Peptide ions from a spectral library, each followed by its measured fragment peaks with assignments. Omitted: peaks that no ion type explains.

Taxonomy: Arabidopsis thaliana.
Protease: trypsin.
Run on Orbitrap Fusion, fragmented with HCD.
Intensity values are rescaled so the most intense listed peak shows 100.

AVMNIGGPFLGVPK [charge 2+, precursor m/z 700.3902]
104.052 59 M immonium
120.081 40 F immonium
129.102 28 y1-18
143.118 89 a2
147.112 20 y1
171.112 77 b2
244.165 100 y2
302.150 19 b3
343.229 20 y3
359.172 24 int(MNI)
400.254 25 y4
416.195 41 b4
529.282 32 b5
871.505 91 y9
984.599 24 y10
Confidence in the match: 0.99

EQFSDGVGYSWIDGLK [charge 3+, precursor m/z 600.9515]
102.055 7 a1
120.080 39 F immonium
129.102 15 y1-18
136.075 100 Y immonium
159.091 39 W immonium
240.097 21 b2-18
286.142 18 int(IDG)
317.219 41 y3
432.245 44 y4
545.328 56 y5
664.262 35 b6
731.411 54 y6
818.441 79 y7
981.498 19 y8
1038.524 30 y9
Confidence in the match: 0.99